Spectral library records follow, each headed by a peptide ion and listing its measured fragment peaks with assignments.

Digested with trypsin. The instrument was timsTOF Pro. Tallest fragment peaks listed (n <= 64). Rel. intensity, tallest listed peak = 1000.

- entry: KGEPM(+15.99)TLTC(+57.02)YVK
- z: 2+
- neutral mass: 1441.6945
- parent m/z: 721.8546
314.204	14;
315.165	46 b3;
569.276	16 y4;
575.278	18;
670.322	29 y5;
681.356	10;
689.852	151 precursor-CH4SO++;
705.371	11;
757.388	10;
773.398	11 b7;
783.410	20 y6;
856.430	12 b8-H2O;
865.439	28;
884.460	16 y7;
905.456	51;
944.452	11;
1016.483	14;
1033.520	14;
1034.462	33 b9;
1034.503	14;
1064.547	29 y9-CH4SO;
1128.535	93 y9;
1132.582	12;
1170.539	10;
1197.526	27 b10;
1313.597	15;
1314.593	21 y11;
1335.693	173;
1383.658	15;
1424.672	76;
1441.759	22;
1442.697	1000 precursor;
1443.533	18
//
Confidence in the match: secure

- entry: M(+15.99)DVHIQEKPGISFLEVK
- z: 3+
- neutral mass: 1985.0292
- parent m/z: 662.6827
246.178	64 y2;
362.131	62 b3;
375.223	75 y3;
435.196	164 b7++;
471.199	129 a4;
474.266	62;
477.231	90 internal SFLE;
499.193	218 b4;
502.265	123 internal PGISF;
508.251	60 internal HIQE;
584.287	159 a5;
587.349	69;
612.277	147 b5;
614.342	160;
618.823	68;
619.335	56;
626.662	56;
635.374	126 y5;
641.346	107 precursor-CH4SO+++;
641.681	147 precursor-CH4SO+++ isotope;
647.337	55;
648.320	57;
676.333	120 b12++;
716.391	60;
722.406	310 y6;
730.395	59;
740.336	256 b6;
744.392	243;
792.917	56;
805.378	100 b7-CH4SO;
806.410	146 b14++;
822.391	59;
835.489	108 y7;
843.451	98;
869.379	251 b7;
870.431	62;
870.929	116 b15++;
892.514	213 y8;
989.563	1000 y9;
997.476	119 b8;
1094.545	201;
1117.657	93 y10;
1264.633	119 b11;
1270.668	67;
1286.671	58;
1350.751	81;
1374.760	145 y12;
1379.721	85;
1433.741	65;
1453.733	64;
1470.744	109;
1480.723	72 b13-H2O;
1487.841	70 y13;
1497.729	158;
1593.792	75 b14-H2O;
1624.906	372 y14;
1701.772	77;
1712.852	73;
1722.873	62;
1723.956	106 y15;
1741.759	60;
1867.948	72;
1894.011	132;
1986.034	870 precursor
//
Confidence in the match: secure

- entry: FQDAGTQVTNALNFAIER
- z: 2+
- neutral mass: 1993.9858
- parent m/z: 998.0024
360.104	22;
391.164	35 b3;
417.243	35 y3;
462.199	35 b4;
479.175	21;
488.282	55 y4;
507.170	82;
620.261	27 b6;
635.351	53 y5;
636.214	235;
660.358	49;
717.343	21;
721.315	27;
729.309	38;
747.387	38;
748.324	78 b7;
749.297	204;
749.391	100 y6;
802.918	32 y15++;
847.394	79 b8;
860.945	22;
862.381	142;
862.475	61 y7;
933.508	32 y8;
973.481	181;
979.436	24;
987.113	28;
988.924	43;
988.987	147 precursor-H2O++;
1018.442	25;
1048.555	25;
1061.472	26;
1063.481	25;
1116.490	36 b11-NH3;
1133.509	220 b11;
1148.604	141 y10;
1223.281	29;
1246.588	53 b12;
1247.671	42 y11;
1358.695	21 y12-NH3;
1375.728	20 y12;
1500.567	20;
1698.740	19;
1804.770	31;
1847.916	24 y17;
1858.858	27;
1933.851	41;
1959.928	37;
1975.833	29;
1977.974	260;
1993.757	21;
1993.899	618;
1994.988	1000 precursor;
1996.913	483;
2026.909	30;
2401.105	25;
2458.125	56;
2573.131	38;
2660.170	48;
2747.200	177;
2975.343	110;
2990.476	77;
2991.680	68;
2993.351	644
//
Confidence in the match: secure

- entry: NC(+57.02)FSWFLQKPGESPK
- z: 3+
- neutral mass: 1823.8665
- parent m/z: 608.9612
226.151	64;
240.132	64;
243.172	68;
269.087	120;
274.116	89 internal SW;
297.077	50;
306.156	70;
324.167	74;
331.194	73 y3;
353.143	48;
357.141	43;
364.191	57;
371.156	78 internal PGES;
371.701	55 y7++;
381.186	43;
395.136	49 internal C(+57.02)FS;
396.138	61;
408.663	51;
421.183	140 internal FSW;
436.234	63;
468.235	48;
473.227	59;
492.167	43;
492.782	115;
504.796	55;
508.228	48;
513.239	43;
516.650	76;
517.307	43 internal FLQK;
531.692	53;
532.259	125;
541.251	71;
545.197	47;
559.275	53;
565.782	51;
565.814	98 y10++;
568.756	64;
570.195	45;
596.297	76 y6-H2O;
600.768	102;
614.312	1000 y6;
624.302	58;
635.340	48;
649.254	59;
658.853	136 y11++;
662.331	115;
683.351	105;
702.366	174 y12++;
702.402	52;
724.398	65 y7-H2O;
728.875	49;
740.385	69;
742.402	301 y7;
796.256	48;
833.417	63;
843.403	58;
852.443	258 y8-H2O;
863.425	106;
870.463	190 y8;
880.441	120;
924.457	70;
948.510	52;
983.547	225 y9;
1130.609	81 y10
//
Confidence in the match: secure

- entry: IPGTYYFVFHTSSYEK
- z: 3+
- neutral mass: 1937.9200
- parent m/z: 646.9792
283.140	108;
310.174	143;
322.137	202 internal GTY;
391.198	149;
401.191	112;
426.196	172 y7++;
439.222	130 y3;
474.198	190 internal YYF;
476.212	134;
489.864	119;
516.244	157;
517.978	139;
526.252	162 y4;
531.268	126 internal FVFH;
535.240	204;
543.242	125;
543.266	125;
554.257	339;
559.260	147;
565.269	139;
571.257	190;
576.238	148;
581.244	516;
590.243	130;
603.614	350;
609.288	151 y15+++;
613.279	316 y5;
614.269	276;
623.297	177;
641.303	257 precursor-NH3+++;
673.301	184;
685.312	341;
701.329	128;
703.330	505;
705.317	239;
713.326	122;
714.328	820 y6;
722.349	204;
723.298	129;
729.330	384;
822.361	155;
828.392	209;
833.375	272 y7-H2O;
840.328	153;
851.389	974 y7;
855.885	114 y14-H2O++;
864.898	366 y14++;
876.467	146;
951.432	183;
980.450	247 y8-H2O;
998.459	1000 y8;
1061.522	161;
1079.508	268 y9-H2O;
1097.523	144 y9;
1112.501	201;
1244.587	330 y10;
1282.507	366;
1388.634	232;
1407.657	395 y11;
1570.718	229 y12;
1671.753	202 y13;
1826.835	349;
1879.794	141;
2015.845	111
//
Confidence in the match: secure